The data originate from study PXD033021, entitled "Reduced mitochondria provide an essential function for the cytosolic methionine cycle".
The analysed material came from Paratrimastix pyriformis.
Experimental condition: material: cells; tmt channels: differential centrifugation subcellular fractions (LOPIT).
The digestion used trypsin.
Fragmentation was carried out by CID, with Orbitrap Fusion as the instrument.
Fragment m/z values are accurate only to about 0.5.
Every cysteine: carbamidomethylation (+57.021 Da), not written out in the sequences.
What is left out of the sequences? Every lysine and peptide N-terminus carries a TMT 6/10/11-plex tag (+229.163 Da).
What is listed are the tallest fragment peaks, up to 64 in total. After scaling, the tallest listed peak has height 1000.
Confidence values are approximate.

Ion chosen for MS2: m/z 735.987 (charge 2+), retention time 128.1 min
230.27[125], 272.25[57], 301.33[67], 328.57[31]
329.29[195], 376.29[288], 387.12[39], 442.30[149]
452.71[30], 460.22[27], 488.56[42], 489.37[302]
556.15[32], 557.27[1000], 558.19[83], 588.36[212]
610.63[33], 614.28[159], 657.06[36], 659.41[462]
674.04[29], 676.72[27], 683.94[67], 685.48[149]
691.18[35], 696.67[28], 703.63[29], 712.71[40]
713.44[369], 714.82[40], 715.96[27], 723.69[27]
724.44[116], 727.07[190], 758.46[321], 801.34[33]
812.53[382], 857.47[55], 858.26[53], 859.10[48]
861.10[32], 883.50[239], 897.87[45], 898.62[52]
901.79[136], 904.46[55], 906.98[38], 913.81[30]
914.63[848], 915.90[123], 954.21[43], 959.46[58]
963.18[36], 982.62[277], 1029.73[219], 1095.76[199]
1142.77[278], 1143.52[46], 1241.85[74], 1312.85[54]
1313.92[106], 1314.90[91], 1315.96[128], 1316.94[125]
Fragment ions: 376.29: y1 | 489.37: y2 | 588.36: y3 | 659.41: y4 | 758.46: y5 | 857.47: y6 | 914.63: y7 | 1029.73: y8 | 1142.77: y9 | 329.29: b1 | 442.30: b2 | 557.27: b3 | 614.28: b4 | 713.44: b5 | 812.53: b6 | 883.50: b7 | 982.62: b8 | 1095.76: b9 | 301.33: a1 | 685.48: a5 | 727.07: precursor-H2O²⁺ | 558.19: b3+i
Rank 1: VLDGVVAVIK (99%)
Mods: only the fixed ones | Formula: C63[13C]8H125N13[15N]2O17 | Calculated mass: 1469.9587 Da | Share of listed intensity explained: 73% | Cleavages seen: 9 of 9 | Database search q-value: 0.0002 | Order taken from the database: none